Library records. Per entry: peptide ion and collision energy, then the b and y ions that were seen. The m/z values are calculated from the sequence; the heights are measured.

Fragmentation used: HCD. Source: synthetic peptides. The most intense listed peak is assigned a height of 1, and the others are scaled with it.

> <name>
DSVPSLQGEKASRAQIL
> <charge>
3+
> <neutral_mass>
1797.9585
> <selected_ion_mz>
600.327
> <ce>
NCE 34
|| m/z || abundance || label ||
|| 132.102 || 0.28 || y1+ ||
|| 203.066 || 0.21 || b2+ ||
|| 245.186 || 0.07 || y2+ ||
|| 536.809 || 0.04 || y10++ ||
|| 600.838 || 0.39 || y11++ ||
|| 657.380 || 0.15 || y12++ ||
|| 687.415 || 0.06 || y6+ ||
|| 700.896 || 0.30 || y13++ ||
|| 749.423 || 1.00 || y14++ ||
|| 758.452 || 0.14 || y7+ ||
|| 798.957 || 0.04 || y15++ ||
|| 886.547 || 0.11 || y8+ ||
|| 1015.589 || 0.05 || y9+ ||
|| 1072.611 || 0.21 || y10+ ||
|| 1200.670 || 0.06 || y11+ ||
//

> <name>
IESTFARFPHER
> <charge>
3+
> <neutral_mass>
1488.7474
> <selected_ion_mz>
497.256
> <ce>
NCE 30
|| m/z || abundance || label ||
|| 175.119 || 0.08 || y1+ ||
|| 243.134 || 0.10 || b2+ ||
|| 421.225 || 0.01 || y6++ ||
|| 456.744 || 0.02 || y7++ ||
|| 530.278 || 0.05 || y8++ ||
|| 538.273 || 0.04 || y4+ ||
|| 580.802 || 0.08 || y9++ ||
|| 624.318 || 1.00 || y10++ ||
|| 685.342 || 0.03 || y5+ ||
|| 688.839 || 0.66 || y11++ ||
//

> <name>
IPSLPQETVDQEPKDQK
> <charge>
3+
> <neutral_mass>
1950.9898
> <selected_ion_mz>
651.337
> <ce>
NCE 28
|| m/z || abundance || label ||
|| 147.113 || 0.24 || y1+ ||
|| 211.144 || 0.17 || b2+ ||
|| 275.171 || 0.34 || y2+ ||
|| 298.176 || 0.31 || b3+ ||
|| 308.177 || 0.06 || y5++ ||
|| 390.198 || 0.04 || y3+ ||
|| 411.260 || 0.13 || b4+ ||
|| 436.727 || 0.05 || y7++ ||
|| 594.299 || 0.04 || y10++ ||
|| 615.346 || 0.30 || y5+ ||
|| 771.376 || 1.00 || y13++ ||
|| 839.420 || 0.22 || b15++ ||
|| 871.434 || 0.17 || y15++ ||
|| 872.447 || 0.25 || y7+ ||
|| 903.449 || 0.15 || b16++ ||
|| 919.960 || 0.15 || y16++ ||
|| 987.474 || 0.17 || y8+ ||
//

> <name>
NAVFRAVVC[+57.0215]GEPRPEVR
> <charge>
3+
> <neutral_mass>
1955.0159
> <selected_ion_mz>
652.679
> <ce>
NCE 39
|| m/z || abundance || label ||
|| 175.119 || 0.57 || y1+ ||
|| 186.087 || 0.34 || b2+ ||
|| 274.187 || 0.83 || y2+ ||
|| 285.156 || 0.18 || b3+ ||
|| 330.185 || 0.03 || b6++ ||
|| 377.222 || 1.00 || y6++ ||
|| 403.230 || 0.02 || y3+ ||
|| 470.254 || 0.04 || y8++ ||
|| 500.283 || 0.40 || y4+ ||
|| 550.269 || 0.02 || y9++ ||
|| 588.325 || 0.06 || b5+ ||
|| 599.803 || 0.06 || y10++ ||
|| 649.338 || 0.06 || y11++ ||
|| 659.362 || 0.08 || b6+ ||
|| 684.856 || 0.18 || y12++ ||
|| 728.878 || 0.05 || b13++ ||
|| 753.437 || 0.07 || y6+ ||
|| 758.431 || 0.10 || b7+ ||
|| 777.404 || 0.04 || b14++ ||
|| 841.925 || 0.26 || b15++ ||
|| 857.499 || 0.07 || b8+ ||
|| 891.459 || 0.05 || b16++ ||
|| 1074.551 || 0.06 || b10+ ||
|| 1203.594 || 0.20 || b11+ ||
//

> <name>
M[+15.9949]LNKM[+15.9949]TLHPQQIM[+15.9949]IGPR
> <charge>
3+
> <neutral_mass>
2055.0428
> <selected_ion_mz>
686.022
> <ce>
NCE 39
|| m/z || abundance || label ||
|| 175.119 || 1.00 || y1+ ||
|| 261.127 || 0.44 || b2+ ||
|| 272.172 || 0.24 || y2+ ||
|| 329.193 || 0.48 || y3+ ||
|| 442.277 || 0.33 || y4+ ||
|| 528.287 || 0.45 || y9++ ||
|| 589.313 || 0.19 || y5+ ||
|| 596.816 || 0.13 || y10++ ||
|| 702.397 || 0.27 || y6+ ||
|| 830.455 || 0.46 || y7+ ||
|| 958.514 || 0.33 || y8+ ||
|| 1001.491 || 0.16 || b8+ ||
|| 1055.567 || 0.85 || y9+ ||
|| 1192.625 || 0.15 || y10+ ||
//

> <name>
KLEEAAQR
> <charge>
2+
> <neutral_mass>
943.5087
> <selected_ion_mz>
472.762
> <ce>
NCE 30
|| m/z || abundance || label ||
|| 175.119 || 0.17 || y1+ ||
|| 242.186 || 0.10 || b2+ ||
|| 371.229 || 0.05 || b3+ ||
|| 374.215 || 0.06 || y3+ ||
|| 445.252 || 0.19 || y4+ ||
|| 574.294 || 0.28 || y5+ ||
|| 642.346 || 0.03 || b6+ ||
|| 703.337 || 1.00 || y6+ ||
|| 816.421 || 0.90 || y7+ ||
//

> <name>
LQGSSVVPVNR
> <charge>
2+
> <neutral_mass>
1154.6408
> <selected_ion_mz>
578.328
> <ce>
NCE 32
|| m/z || abundance || label ||
|| 175.119 || 0.05 || y1+ ||
|| 242.150 || 0.37 || b2+ ||
|| 289.162 || 0.02 || y2+ ||
|| 292.679 || 0.01 || y5++ ||
|| 299.171 || 0.09 || b3+ ||
|| 386.203 || 0.02 || b4+ ||
|| 388.230 || 0.01 || y3+ ||
|| 429.246 || 0.01 || y8++ ||
|| 473.235 || 0.01 || b5+ ||
|| 485.283 || 0.73 || y4+ ||
|| 521.786 || 0.01 || y10++ ||
|| 572.304 || 0.01 || b6+ ||
|| 584.352 || 0.30 || y5+ ||
|| 671.372 || 0.01 || b7+ ||
|| 683.420 || 0.13 || y6+ ||
|| 770.452 || 0.19 || y7+ ||
|| 857.484 || 0.12 || y8+ ||
|| 914.505 || 1.00 || y9+ ||
|| 1042.564 || 0.02 || y10+ ||
//

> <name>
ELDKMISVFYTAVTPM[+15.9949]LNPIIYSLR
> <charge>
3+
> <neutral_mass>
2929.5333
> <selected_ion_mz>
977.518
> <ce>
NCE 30
|| m/z || abundance || label ||
|| 175.119 || 0.23 || y1+ ||
|| 375.235 || 0.17 || y3+ ||
|| 486.256 || 0.14 || b4+ ||
|| 532.278 || 0.11 || b9++ ||
|| 538.298 || 0.38 || y4+ ||
|| 613.810 || 0.10 || b10++ ||
|| 617.296 || 0.24 || b5+ ||
|| 651.382 || 0.08 || y5+ ||
|| 664.334 || 0.22 || b11++ ||
|| 666.871 || 0.66 || y11++ ||
|| 699.852 || 0.07 || b12++ ||
|| 717.395 || 0.16 || y12++ ||
|| 730.380 || 0.24 || b6+ ||
|| 799.910 || 0.10 || b14++ ||
|| 817.412 || 0.08 || b7+ ||
|| 861.519 || 1.00 || y7+ ||
|| 916.481 || 0.32 || b8+ ||
|| 975.562 || 0.53 || y8+ ||
|| 1063.549 || 0.26 || b9+ ||
|| 1088.646 || 0.29 || y9+ ||
|| 1223.150 || 0.09 || y21++ ||
|| 1332.734 || 0.92 || y11+ ||
|| 1433.782 || 0.33 || y12+ ||
|| 1598.813 || 0.11 || b14+ ||
//

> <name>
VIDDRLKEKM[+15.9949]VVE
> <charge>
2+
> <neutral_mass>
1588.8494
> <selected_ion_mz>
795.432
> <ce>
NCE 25
|| m/z || abundance || label ||
|| 148.060 || 0.01 || y1+ ||
|| 213.160 || 0.02 || b2+ ||
|| 247.129 || 0.02 || y2+ ||
|| 443.214 || 0.01 || b4+ ||
|| 493.233 || 0.03 || y4+ ||
|| 549.319 || 0.03 || b9++ ||
|| 574.329 || 0.06 || y9++ ||
|| 599.315 || 0.02 || b5+ ||
|| 621.328 || 0.04 || y5+ ||
|| 622.837 || 0.11 || b10++ ||
|| 631.842 || 0.17 || y10++ ||
|| 672.371 || 0.42 || b11++ ||
|| 689.356 || 0.03 || y11++ ||
|| 712.399 || 0.02 || b6+ ||
|| 721.905 || 1.00 || b12++ ||
|| 745.898 || 0.01 || y12++ ||
|| 750.370 || 0.03 || y6+ ||
|| 840.494 || 0.05 || b7+ ||
|| 878.465 || 0.01 || y7+ ||
|| 969.536 || 0.05 || b8+ ||
|| 1097.631 || 0.07 || b9+ ||
|| 1377.704 || 0.01 || y11+ ||
//

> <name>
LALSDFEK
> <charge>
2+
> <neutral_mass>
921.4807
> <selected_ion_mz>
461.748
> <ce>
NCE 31
|| m/z || abundance || label ||
|| 147.113 || 0.07 || y1+ ||
|| 185.128 || 0.46 || b2+ ||
|| 276.155 || 0.13 || y2+ ||
|| 298.213 || 0.01 || b3+ ||
|| 369.687 || 0.02 || y6++ ||
|| 385.245 || 0.01 || b4+ ||
|| 405.206 || 0.01 || y7++ ||
|| 423.224 || 0.21 || y3+ ||
|| 538.251 || 0.14 || y4+ ||
|| 625.283 || 0.55 || y5+ ||
|| 738.367 || 1.00 || y6+ ||
|| 809.404 || 0.64 || y7+ ||
//

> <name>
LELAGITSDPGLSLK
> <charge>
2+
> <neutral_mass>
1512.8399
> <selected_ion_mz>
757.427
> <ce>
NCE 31
|| m/z || abundance || label ||
|| 147.113 || 0.17 || y1+ ||
|| 243.134 || 0.87 || b2+ ||
|| 260.197 || 0.03 || y2+ ||
|| 347.229 || 0.13 || y3+ ||
|| 356.218 || 0.37 || b3+ ||
|| 427.255 || 0.07 || b4+ ||
|| 484.277 || 0.24 || b5+ ||
|| 517.334 || 0.02 || y5+ ||
|| 597.361 || 0.05 || b6+ ||
|| 614.387 || 1.00 || y6+ ||
|| 636.364 || 0.05 || y13++ ||
|| 729.414 || 0.09 || y7+ ||
|| 816.446 || 0.22 || y8+ ||
|| 917.494 || 0.69 || y9+ ||
|| 1030.578 || 0.11 || y10+ ||
|| 1087.599 || 0.53 || y11+ ||
|| 1158.636 || 0.33 || y12+ ||
|| 1271.721 || 0.11 || y13+ ||
//

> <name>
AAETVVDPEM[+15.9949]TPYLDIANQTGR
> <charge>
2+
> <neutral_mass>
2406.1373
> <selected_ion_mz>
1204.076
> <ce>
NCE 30
|| m/z || abundance || label ||
|| 143.081 || 0.17 || b2+ ||
|| 175.119 || 0.06 || y1+ ||
|| 232.140 || 0.13 || y2+ ||
|| 272.124 || 0.24 || b3+ ||
|| 333.188 || 0.19 || y3+ ||
|| 373.172 || 0.54 || b4+ ||
|| 461.247 || 0.14 || y4+ ||
|| 472.240 || 0.64 || b5+ ||
|| 571.309 || 0.20 || b6+ ||
|| 575.290 || 0.25 || y5+ ||
|| 624.323 || 0.05 || y11++ ||
|| 646.327 || 0.42 || y6+ ||
|| 686.336 || 0.15 || b7+ ||
|| 759.411 || 0.45 || y7+ ||
|| 861.412 || 0.37 || y15++ ||
|| 874.438 || 0.33 || y8+ ||
|| 912.431 || 0.03 || b9+ ||
|| 918.925 || 0.05 || y16++ ||
|| 968.459 || 0.01 || y17++ ||
|| 987.522 || 0.17 || y9+ ||
|| 1059.466 || 0.03 || b10+ ||
|| 1150.585 || 0.06 || y10+ ||
|| 1160.514 || 0.05 || b11+ ||
|| 1247.638 || 1.00 || y11+ ||
|| 1348.686 || 0.30 || y12+ ||
|| 1495.721 || 0.09 || y13+ ||
|| 1624.764 || 0.03 || y14+ ||
|| 1721.816 || 0.64 || y15+ ||
|| 1836.843 || 0.23 || y16+ ||
|| 1935.912 || 0.09 || y17+ ||
//